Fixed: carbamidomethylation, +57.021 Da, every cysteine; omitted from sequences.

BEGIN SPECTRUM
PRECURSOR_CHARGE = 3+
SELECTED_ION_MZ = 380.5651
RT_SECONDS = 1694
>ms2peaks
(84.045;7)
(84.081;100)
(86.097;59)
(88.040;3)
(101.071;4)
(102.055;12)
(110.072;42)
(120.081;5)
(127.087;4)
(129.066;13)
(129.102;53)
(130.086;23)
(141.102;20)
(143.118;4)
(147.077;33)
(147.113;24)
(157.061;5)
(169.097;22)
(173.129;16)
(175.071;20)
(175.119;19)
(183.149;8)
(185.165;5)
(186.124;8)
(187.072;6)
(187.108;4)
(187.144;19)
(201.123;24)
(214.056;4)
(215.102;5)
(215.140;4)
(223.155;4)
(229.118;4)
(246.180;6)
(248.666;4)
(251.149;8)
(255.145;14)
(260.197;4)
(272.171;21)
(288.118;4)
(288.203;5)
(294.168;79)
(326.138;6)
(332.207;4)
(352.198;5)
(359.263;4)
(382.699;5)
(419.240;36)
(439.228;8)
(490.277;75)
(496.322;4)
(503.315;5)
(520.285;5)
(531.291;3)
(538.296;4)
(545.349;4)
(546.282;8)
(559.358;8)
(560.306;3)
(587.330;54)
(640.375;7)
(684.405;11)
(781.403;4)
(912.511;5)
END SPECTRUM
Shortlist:
1) KVDISTHLVK (0.99)
Modifications: none
Calculated monoisotopic mass: 1138.6710 Da
Precursor error: +2.2 ppm
Cleavages seen: 6 of 9
Source protein: Dolichyl-diphosphooligosaccharide--protein glycosyltransferase subunit 1 (DPMN_005286, A0A9D4MRV9)
Peak identities: 84.08 imm. K-NH3, 86.10 imm. L/I, 88.04 imm. D, 110.07 imm. H, 129.10 y1-H2O, 130.09 y1-NH3, 147.11 y1, 246.18 y2, 248.67 y4++, 359.26 y3, 382.70 b7-NH3++, 496.32 y4, 684.41 y6, 912.51 y8

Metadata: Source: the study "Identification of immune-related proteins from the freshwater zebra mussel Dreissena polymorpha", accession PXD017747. The sample comes from Dreissena polymorpha. Digestion enzyme: trypsin. MS instrument: Q Exactive HF.